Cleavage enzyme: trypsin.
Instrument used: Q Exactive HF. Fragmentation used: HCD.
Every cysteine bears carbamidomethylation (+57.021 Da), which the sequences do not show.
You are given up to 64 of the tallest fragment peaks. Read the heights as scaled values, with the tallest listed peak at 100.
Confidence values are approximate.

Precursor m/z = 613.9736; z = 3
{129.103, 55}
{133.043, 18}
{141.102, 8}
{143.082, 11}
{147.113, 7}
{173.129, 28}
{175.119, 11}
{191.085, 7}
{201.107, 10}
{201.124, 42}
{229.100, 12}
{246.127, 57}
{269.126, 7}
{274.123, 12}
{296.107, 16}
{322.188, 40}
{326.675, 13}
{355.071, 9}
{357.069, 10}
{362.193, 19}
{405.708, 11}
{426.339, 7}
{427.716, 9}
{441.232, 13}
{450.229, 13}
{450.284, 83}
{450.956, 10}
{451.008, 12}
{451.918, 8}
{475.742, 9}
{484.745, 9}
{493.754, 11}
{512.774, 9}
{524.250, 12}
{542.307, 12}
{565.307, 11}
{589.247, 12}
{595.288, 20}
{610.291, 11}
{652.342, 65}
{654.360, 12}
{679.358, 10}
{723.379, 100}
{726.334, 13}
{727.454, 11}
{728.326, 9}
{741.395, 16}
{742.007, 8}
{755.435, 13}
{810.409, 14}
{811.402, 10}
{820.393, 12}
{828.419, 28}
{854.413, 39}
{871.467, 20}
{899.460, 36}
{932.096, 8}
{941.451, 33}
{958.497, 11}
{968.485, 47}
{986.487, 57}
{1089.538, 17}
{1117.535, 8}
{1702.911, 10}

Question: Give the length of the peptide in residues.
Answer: 17 residues long.

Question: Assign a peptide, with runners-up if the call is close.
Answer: SLERPASSASMASDFRK
ID confidence: 0.99

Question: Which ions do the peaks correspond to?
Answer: y1-H2O = 129.103 | y1 = 147.113 | a2 = 173.129 | b2 = 201.124 | y5^2+ = 326.675 | y6^2+ = 362.193 | b8-H2O^2+ = 405.708 | y7^2+ = 427.716 | b9-H2O^2+ = 441.232 | b9^2+ = 450.229 | y3 = 450.284 | b10-H2O^2+ = 484.745 | b10^2+ = 493.754 | y4 = 565.307 | y5 = 652.342 | b6 = 654.360 | y6 = 723.379 | b7 = 741.395 | b8-H2O = 810.409 | b8-NH3 = 811.402 | y15^2+ = 820.393 | b8 = 828.419 | y7 = 854.413 | a9 = 871.467 | b9 = 899.460 | y8 = 941.451 | a10 = 958.497 | b10-H2O = 968.485 | b10 = 986.487 | a11 = 1089.538 | b11 = 1117.535

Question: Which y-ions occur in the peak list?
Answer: y1, y3, y4, y5, y6, y7, y8 and y15.